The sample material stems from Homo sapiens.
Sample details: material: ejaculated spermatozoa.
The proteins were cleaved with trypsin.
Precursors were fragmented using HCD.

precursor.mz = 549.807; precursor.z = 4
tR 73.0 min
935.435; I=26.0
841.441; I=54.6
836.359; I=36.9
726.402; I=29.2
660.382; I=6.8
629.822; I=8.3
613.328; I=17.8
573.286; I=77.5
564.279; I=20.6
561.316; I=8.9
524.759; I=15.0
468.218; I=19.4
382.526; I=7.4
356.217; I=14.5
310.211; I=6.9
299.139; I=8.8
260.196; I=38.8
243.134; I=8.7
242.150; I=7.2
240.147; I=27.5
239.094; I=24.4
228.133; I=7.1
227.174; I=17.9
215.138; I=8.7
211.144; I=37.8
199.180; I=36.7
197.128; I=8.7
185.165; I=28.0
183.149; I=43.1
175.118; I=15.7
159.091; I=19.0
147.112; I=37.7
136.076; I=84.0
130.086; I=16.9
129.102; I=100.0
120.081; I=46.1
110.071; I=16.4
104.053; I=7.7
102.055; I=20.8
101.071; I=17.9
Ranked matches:
  LLELQELVLPLVGN(deam)HEGHGK	fairly high
Explained intensity: 51%
Bond coverage: 9 of 19
Observed mass: 2195.199 Da
Labelled peaks: 101.071 immonium Q; 102.055 immonium E; 110.071 immonium H; 129.102 y_1-H2O; 130.086 y_1-NH3; 147.112 y_1; 199.180 a_2; 227.174 b_2; 310.211 int(VLP); 356.217 b_3; 382.526 y_11+++; 468.218 y_9++; 524.759 y_10++; 564.279 y_11-H2O++; 573.286 y_11++; 629.822 y_12++; 726.402 b_6; 836.359 y_8; 935.435 y_9